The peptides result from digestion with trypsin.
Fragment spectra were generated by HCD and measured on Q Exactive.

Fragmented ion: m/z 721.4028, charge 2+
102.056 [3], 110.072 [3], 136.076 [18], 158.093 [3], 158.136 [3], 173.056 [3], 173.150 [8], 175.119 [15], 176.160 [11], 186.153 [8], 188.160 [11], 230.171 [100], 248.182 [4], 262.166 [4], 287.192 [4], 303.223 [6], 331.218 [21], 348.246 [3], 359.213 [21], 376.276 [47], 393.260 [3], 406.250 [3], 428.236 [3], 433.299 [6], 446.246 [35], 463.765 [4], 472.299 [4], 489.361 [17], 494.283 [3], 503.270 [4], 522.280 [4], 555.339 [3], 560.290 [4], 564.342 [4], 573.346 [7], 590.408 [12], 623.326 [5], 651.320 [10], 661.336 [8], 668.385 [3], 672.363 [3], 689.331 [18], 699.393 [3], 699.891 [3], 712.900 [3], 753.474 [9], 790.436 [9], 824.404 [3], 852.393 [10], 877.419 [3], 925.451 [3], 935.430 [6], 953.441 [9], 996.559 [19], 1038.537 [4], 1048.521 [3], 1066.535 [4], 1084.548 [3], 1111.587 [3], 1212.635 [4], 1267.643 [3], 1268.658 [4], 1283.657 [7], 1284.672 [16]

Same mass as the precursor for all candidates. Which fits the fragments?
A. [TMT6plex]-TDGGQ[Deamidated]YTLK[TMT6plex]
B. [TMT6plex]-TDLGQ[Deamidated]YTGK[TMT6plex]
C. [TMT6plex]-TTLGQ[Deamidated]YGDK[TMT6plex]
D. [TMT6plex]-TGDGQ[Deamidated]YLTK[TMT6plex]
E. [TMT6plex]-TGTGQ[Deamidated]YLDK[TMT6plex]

It is A, [TMT6plex]-TDGGQ[Deamidated]YTLK[TMT6plex]. Matching the b and y ions to the spectrum gives 14 for A, 7 for B, 4 for C, 10 for D and 4 for E.

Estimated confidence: high, 99%
Fragment ions:
376.28  y1
489.36  y2
590.41  y3
753.47  y4
996.56  y7
1111.59  y8
331.22  b1
446.25  b2
503.27  b3
560.29  b4
689.33  b5
852.39  b6
953.44  b7
1066.54  b8
428.24  b2-H2O
935.43  b7-H2O
1048.52  b8-H2O
303.22  a1
661.34  a5
824.40  a6
925.45  a7
1038.54  a8
173.06  internal DG
136.08  immonium Y
230.17  intact tag